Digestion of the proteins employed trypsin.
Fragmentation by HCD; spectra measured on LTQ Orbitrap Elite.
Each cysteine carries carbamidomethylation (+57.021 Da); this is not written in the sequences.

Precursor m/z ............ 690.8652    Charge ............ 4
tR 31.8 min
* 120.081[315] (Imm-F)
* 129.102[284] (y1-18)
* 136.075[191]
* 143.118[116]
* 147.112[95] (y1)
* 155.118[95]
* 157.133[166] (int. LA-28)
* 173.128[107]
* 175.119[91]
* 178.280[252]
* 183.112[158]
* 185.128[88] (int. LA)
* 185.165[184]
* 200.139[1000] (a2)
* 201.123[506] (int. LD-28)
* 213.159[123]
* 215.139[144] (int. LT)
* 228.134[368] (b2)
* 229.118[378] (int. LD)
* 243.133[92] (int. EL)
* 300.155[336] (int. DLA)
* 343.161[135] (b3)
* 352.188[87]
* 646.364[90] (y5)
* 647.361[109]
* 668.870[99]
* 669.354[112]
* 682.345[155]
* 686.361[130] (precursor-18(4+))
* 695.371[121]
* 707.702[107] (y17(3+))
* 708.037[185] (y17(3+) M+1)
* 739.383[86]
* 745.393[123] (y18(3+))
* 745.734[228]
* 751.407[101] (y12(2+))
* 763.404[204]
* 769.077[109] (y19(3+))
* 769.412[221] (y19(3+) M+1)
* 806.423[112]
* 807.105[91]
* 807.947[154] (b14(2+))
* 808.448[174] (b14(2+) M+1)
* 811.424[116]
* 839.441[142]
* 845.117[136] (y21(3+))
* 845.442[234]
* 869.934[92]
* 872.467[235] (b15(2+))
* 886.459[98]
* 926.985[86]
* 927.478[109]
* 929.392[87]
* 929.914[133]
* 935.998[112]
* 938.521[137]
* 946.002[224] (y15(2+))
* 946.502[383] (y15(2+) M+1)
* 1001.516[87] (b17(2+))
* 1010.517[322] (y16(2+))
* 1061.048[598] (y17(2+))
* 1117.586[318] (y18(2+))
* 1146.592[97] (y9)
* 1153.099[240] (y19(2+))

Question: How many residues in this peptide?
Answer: Residues: 23.

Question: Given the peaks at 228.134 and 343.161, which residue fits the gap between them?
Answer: A difference of 115.027 is observed; it matches aspartate (D), residue mass 115.027.

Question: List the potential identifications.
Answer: NLDLALTEFELINKEEELLEKEK
Probability correct: 0.90

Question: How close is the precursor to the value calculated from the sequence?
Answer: Since the calculated m/z is 690.8693, the error works out to -5.9 ppm.

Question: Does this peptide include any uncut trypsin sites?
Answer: Cleavage did not occur after K14 and K21; the total is 2.